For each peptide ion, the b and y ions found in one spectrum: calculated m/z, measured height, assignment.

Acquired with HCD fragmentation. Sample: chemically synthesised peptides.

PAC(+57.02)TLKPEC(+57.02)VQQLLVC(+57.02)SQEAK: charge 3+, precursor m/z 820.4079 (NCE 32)
147.113 22 y1+
169.097 37 b2+
218.150 16 y2+
329.128 39 b3+
347.193 8 y3+
430.175 26 b4+
529.244 15 b9++
543.260 37 b5+
562.283 37 y5+
578.778 11 b10++
642.807 28 b11++
652.337 8 y11++
671.354 36 b6+
706.837 41 b12++
722.314 94 y6+
763.379 13 b13++
819.921 19 b14++
821.382 96 y7+
897.450 10 b8+
934.466 100 y8+
1047.550 53 y9+
1057.480 14 b9+
1146.063 9 y19++
1156.549 23 b10+
1175.609 21 y10+
1284.608 23 b11+
1303.667 9 y11+
1525.750 9 b13+
1788.862 12 y15+

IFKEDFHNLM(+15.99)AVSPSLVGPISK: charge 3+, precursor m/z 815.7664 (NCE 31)
147.113 9 y1+
234.145 28 y2+
261.160 27 b2+
389.255 3 b3+
444.282 30 y4+
449.274 31 y9++
459.229 8 b7++
492.790 6 y10++
501.303 96 y5+
516.251 29 b8++
518.297 8 b4+
572.793 18 b9++
600.372 34 y6+
633.324 6 b5+
646.311 32 b10++
681.829 39 b11++
713.456 12 y7+
731.363 14 b12++
774.879 13 b13++
780.393 4 b6+
800.488 23 y8+
833.453 7 y16++
866.922 4 b15++
897.540 100 y9+
906.987 5 y17++
917.452 8 b7+
964.501 4 y18++
984.572 94 y10+
1029.022 13 y19++
1031.495 15 b8+
1083.641 23 y11+
1093.070 16 y20++
1144.579 7 b9+
1154.678 19 y12+
1166.604 5 y21++
1301.713 9 y13+
1362.651 5 b11+
1414.797 3 y14+
1461.719 5 b12+

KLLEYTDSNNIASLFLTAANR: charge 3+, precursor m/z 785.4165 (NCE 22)
175.119 5 y1+
242.186 2 b2+
289.162 18 y2+
323.188 1 y6++
355.270 3 b3+
360.199 34 y3+
396.722 6 y7++
431.236 51 y4+
453.264 4 y8++
484.313 7 b4+
496.780 2 y9++
532.284 84 y5+
589.788 50 b10++
645.368 66 y6+
646.330 43 b11++
681.849 23 b12++
725.365 26 b13++
748.424 3 b6+
781.907 19 b14++
792.436 100 y7+
854.437 2 y16++
855.441 27 b15++
863.451 3 b7+
905.520 14 y8+
911.983 16 b16++
950.483 3 b8+
962.507 12 b17++
992.552 40 y9+
1033.544 3 b19++
1063.589 50 y10+
1176.674 3 y11+
1178.569 25 b10+
1291.653 9 b11+
1362.690 6 b12+
1449.722 3 b13+
1562.806 4 b14+

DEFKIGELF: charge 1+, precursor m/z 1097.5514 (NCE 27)
245.077 24 b2+
279.170 2 y2+
392.145 32 b3+
520.240 32 b4+
578.318 6 y5+
633.324 100 b5+
690.346 23 b6+
706.413 23 y6+
819.388 51 b7+
853.482 20 y7+
932.472 56 b8+
982.524 9 y8+

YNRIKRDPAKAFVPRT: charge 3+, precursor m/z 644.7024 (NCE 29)
120.066 9 y1+
373.219 5 y3+
409.748 4 y7++
416.251 6 b6++
473.764 100 b7++
493.793 11 y9++
557.809 3 b9++
619.356 6 y5+
621.857 3 b10++
690.393 8 y6+
730.910 5 b12++
749.946 5 y13++
780.444 8 b13++
818.488 4 y7+
986.578 43 y9+

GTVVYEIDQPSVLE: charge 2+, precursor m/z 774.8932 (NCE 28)
148.060 40 y1+
258.145 21 b3+
261.145 100 y2+
357.213 31 b4+
360.213 3 y3+
520.277 13 b5+
544.298 88 y5+
649.319 18 b6+
672.356 6 y6+
762.403 11 b7+
787.383 4 y7+
877.430 7 b8+
900.467 7 y8+
1005.489 24 b9+
1029.510 3 y9+
1192.573 7 y10+
1288.642 11 b12+

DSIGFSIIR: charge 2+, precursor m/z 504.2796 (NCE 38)
175.119 22 y1+
203.066 16 b2+
288.203 6 y2+
316.150 2 b3+
373.172 3 b4+
401.287 6 y3+
403.250 1 y7++
488.319 25 y4+
520.240 1 b5+
635.388 19 y5+
692.409 100 y6+
805.493 11 y7+
892.525 1 y8+

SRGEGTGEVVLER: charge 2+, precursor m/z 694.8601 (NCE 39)
175.119 100 y1+
244.140 14 b2+
304.162 12 y2+
387.672 7 b8++
417.246 16 y3+
430.204 15 b4+
437.207 6 b9++
486.741 2 b10++
487.226 2 b5+
516.314 15 y4+
588.274 5 b6+
615.382 26 y5+
645.295 10 b7+
651.344 5 y12++
744.425 7 y6+
774.338 87 b8+
801.446 26 y7+
873.406 42 b9+
902.494 13 y8+
959.516 45 y9+
972.474 29 b10+
1085.559 9 b11+
1088.558 10 y10+
1145.580 52 y11+
1214.601 15 b12+

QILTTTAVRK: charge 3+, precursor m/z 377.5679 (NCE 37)
147.113 18 y1+
237.163 11 y4++
242.150 10 b2+
287.687 8 y5++
303.214 17 y2+
338.211 13 y6++
355.234 2 b3+
402.282 46 y3+
473.319 100 y4+
574.367 88 y5+
658.377 7 b6+
675.415 48 y6+
776.462 23 y7+

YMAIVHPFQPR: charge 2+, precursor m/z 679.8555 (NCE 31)
175.119 3 y1+
272.172 7 y2+
295.111 28 b2+
322.679 2 y5++
366.148 49 b3+
391.209 19 y6++
400.230 2 y3+
440.743 4 y7++
479.232 14 b4+
497.285 8 y8++
532.804 19 y9++
547.299 5 y4+
578.301 5 b5+
598.324 8 y10++
644.352 100 y5+
715.360 13 b6+
781.410 73 y6+
880.479 45 y7+
959.481 1 b8+
993.563 12 y8+
1064.600 23 y9+
1087.539 3 b9+
1195.641 2 y10+

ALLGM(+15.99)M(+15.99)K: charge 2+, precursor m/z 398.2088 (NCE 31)
147.113 5 y1+
185.128 69 b2+
294.148 33 y2+
298.213 1 b3+
306.148 18 y5++
362.690 2 y6++
441.184 11 y3+
498.205 100 y4+
611.289 80 y5+
724.373 2 y6+

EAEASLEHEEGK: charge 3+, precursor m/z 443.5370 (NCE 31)
147.113 26 y1+
201.087 27 b2+
204.134 30 y2+
300.143 8 y5++
333.177 11 y3+
364.664 23 y6++
421.206 42 y7++
462.219 16 y4+
464.722 100 y8++
500.241 58 y9++
564.762 23 y10++
599.278 46 y5+
600.281 15 y11++
728.321 38 y6+
841.405 9 y7+
928.437 13 y8+

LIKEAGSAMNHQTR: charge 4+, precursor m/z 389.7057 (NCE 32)
175.119 46 y1+
227.175 5 b2+
271.146 49 y4++
276.167 46 y2+
328.167 36 y5++
355.270 2 b3+
393.687 42 y6++
404.225 100 y3+
429.206 41 y7++
443.882 16 y12+++
472.722 32 y8++
484.313 5 b4+
501.233 51 y9++
536.751 50 y10++
541.284 97 y4+
601.273 39 y11++
655.327 100 y5+
665.320 18 y12++
786.368 69 y6+
857.405 31 y7+
944.437 12 y8+
1001.458 32 y9+
1072.495 12 y10+

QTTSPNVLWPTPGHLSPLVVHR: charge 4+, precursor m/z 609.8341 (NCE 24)
175.119 2 y1+
411.246 2 y3+
470.605 20 y13+++
532.632 14 y14+++
606.354 38 y11++
629.289 13 b6+
656.878 4 y12++
673.714 7 y18+++
705.404 100 y13++
728.357 14 b7+
798.444 58 y14++
841.441 22 b8+
854.986 7 y15++